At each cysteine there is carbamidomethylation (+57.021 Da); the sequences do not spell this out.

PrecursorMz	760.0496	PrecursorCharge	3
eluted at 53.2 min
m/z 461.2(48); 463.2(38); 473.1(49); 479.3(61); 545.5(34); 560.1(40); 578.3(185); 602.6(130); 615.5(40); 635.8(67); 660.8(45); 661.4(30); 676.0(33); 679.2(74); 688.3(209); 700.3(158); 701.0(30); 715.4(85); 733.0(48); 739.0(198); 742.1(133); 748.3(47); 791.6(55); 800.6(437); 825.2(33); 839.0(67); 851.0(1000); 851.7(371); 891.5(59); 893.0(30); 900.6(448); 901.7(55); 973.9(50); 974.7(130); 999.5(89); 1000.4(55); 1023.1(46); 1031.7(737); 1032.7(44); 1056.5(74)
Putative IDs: {"SEDM(ox)VTSIEDVVNKLEGQLR": "99%"}
Modifications: oxidation on M4 | Molecular formula: C94H160N26O37S | Share of listed intensity explained: 67% | From protein: Ribosome hibernation promoting factor (raiA, A0A1F2PKE6) | Taxon: Acetobacterium wieringae | Neutral mass: 2277.127 Da | Order taken from the database: S1-E2, S7-I8, D10-V11, V12-K14, E16-R20
Annotated peaks:
m/z 461.2(48) "?"; 463.2(38) "?"; 473.1(49) "?"; 479.3(61) "?"; 545.5(34) "?"; 560.1(40) "?"; 578.3(185) "b5 or y10^2+"; 602.6(130) "y5 or b11-H2O^2+"; 615.5(40) "?"; 635.8(67) "y11^2+"; 660.8(45) "?"; 661.4(30) "?"; 676.0(33) "?"; 679.2(74) "b6"; 688.3(209) "y18^3+"; 700.3(158) "y12^2+"; 701.0(30) "?"; 715.4(85) "y6"; 733.0(48) "?"; 739.0(198) "?"; 742.1(133) "?"; 748.3(47) "?"; 791.6(55) "?"; 800.6(437) "y14^2+"; 825.2(33) "?"; 839.0(67) "b15^2+"; 851.0(1000) "y15^2+"; 851.7(371) "?"; 891.5(59) "?"; 893.0(30) "?"; 900.6(448) "y16^2+"; 901.7(55) "?"; 973.9(50) "y17^2+"; 974.7(130) "?"; 999.5(89) "?"; 1000.4(55) "?"; 1023.1(46) "?"; 1031.7(737) "y18^2+"; 1032.7(44) "?"; 1056.5(74) "y9"

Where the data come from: The study's record names Acetobacterium wieringae and Anaerotignum neopropionicum DSM 3847. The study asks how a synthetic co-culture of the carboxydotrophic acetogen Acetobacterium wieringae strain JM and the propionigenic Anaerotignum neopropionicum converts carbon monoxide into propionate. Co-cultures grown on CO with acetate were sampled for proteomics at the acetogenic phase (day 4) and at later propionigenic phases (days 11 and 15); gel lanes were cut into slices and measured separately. Conditions of this sample: strain: Acetobacterium wieringae strain JM + Anaerotignum neopropionicum DSM 3847; material: cell pellet; treatment: carbon monoxide with 20 mM acetate; medium: basal medium with 1 mM formate, 0.1 g/L yeast extract, 20 mM acetate, CO/N2/CO2 (50:30:20) headspace; time: day 15; extract: SDS lysate, in-gel trypsin digest; fraction: gel slice 3. Proteolysis: trypsin. The spectra come from LTQ Orbitrap, and fragmentation was by CID. MS2 resolution: low (0.5 m/z tolerance).